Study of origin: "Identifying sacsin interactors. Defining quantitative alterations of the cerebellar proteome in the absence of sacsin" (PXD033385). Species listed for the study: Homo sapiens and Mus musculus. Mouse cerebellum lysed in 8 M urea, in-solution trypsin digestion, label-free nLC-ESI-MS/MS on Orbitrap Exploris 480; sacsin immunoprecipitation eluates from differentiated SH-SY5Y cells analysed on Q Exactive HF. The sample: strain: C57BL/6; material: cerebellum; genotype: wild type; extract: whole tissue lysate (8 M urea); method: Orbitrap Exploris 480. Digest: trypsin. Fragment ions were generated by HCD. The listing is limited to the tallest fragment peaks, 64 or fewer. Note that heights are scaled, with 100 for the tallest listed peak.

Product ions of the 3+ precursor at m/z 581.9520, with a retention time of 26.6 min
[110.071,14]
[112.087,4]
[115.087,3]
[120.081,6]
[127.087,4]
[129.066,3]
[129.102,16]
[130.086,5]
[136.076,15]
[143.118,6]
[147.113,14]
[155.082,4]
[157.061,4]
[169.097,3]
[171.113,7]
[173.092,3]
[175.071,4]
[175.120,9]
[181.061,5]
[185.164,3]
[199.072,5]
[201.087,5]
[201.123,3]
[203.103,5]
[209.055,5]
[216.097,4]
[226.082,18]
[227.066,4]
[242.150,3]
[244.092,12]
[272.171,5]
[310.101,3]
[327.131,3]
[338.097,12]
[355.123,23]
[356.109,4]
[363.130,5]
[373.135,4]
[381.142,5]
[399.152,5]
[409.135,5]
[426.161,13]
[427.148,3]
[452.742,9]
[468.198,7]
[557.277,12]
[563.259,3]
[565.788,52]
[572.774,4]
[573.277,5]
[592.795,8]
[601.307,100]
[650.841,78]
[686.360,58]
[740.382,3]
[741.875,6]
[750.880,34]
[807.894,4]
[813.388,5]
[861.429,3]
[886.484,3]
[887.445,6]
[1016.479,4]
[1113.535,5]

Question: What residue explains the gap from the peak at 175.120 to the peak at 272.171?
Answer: The peaks are 97.051 apart, matching proline (P) with residue mass 97.053.

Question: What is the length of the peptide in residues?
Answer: The peptide has 15 residues.

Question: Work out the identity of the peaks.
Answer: y1 +R (175.120), y2 +P (272.171), y7++ (452.742), y9++ +PE (565.788), y10++ +A (601.307), y11++ +V (650.841), y12++ +A (686.360), y13++ +E (750.880), b2 +EN (244.092), b3 +E (373.135), y6-NH3 (740.382), y7-NH3 (887.445), y9-NH3 (1113.535), y9-NH3++ (557.277), y10-NH3++ (592.795), y13-H2O++ (741.875), b2-H2O (226.082), b2-NH3 (227.066), b3-H2O (355.123), b3-NH3 (356.109), b4-H2O (426.161), b4-NH3 (427.148), a2 (216.097), internal-AV-CO (143.118), internal-AP (169.097), internal-AV (171.113), internal-EA-CO (173.092), internal-EA (201.087), internal-AVA (242.150), imm(R-NH3) (112.087), imm(F) (120.081)

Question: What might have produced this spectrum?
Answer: ENEAVAPEFTNRNPR
Match confidence: 99%

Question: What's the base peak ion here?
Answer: Peak m/z 601.307 -> y10++: the last 10 residues (APEFTNRNPR), charge 2+.

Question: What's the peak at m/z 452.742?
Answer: It is y7++ at m/z 452.742: the last 7 residues (FTNRNPR), charge 2+.